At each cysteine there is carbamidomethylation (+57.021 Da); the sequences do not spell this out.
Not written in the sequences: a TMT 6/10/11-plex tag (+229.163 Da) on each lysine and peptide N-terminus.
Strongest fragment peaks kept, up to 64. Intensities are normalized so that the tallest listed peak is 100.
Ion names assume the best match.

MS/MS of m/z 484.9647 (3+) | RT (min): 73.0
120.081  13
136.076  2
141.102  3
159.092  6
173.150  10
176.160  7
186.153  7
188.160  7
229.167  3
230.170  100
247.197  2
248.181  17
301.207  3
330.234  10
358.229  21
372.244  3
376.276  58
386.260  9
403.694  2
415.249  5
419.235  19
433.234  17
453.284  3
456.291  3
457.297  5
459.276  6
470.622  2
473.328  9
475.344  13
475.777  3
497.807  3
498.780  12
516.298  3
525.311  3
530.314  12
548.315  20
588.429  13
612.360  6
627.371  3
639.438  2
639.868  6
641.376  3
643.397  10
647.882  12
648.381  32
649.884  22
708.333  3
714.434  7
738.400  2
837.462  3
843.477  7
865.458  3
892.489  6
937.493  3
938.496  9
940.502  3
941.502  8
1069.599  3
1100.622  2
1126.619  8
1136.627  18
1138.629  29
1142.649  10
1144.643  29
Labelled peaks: 376.28 is y1 +K, 475.34 is y2 +V, 588.43 is y3 +L, 497.81 is y7²⁺, 358.23 is b1 +Q, 459.28 is b2 +T, 530.31 is b3 +A, 643.40 is b4 +L, 714.43 is b5 +A, 865.46 is b6 +E(na), 453.28 is y6-H2O²⁺, 330.23 is a1, 837.46 is a6, 230.17 is whole tag
Peptide candidates:
1. QTALAELVK with a sodium ion in place of a proton (+21.982 Da) (unlocalised), probability 90%
From protein: Albumin (Alb, P07724)
Residues: 550-558
Protein's organism: Mus musculus

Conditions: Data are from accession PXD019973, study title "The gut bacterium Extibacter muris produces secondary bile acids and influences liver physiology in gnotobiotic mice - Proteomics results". Source organism: Mus musculus. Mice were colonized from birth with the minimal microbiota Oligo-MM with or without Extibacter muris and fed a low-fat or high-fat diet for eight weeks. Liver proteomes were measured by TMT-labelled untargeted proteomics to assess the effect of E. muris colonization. Recorded for this sample: material: liver. Protein digestion was performed with trypsin. Acquired on Q Exactive HF.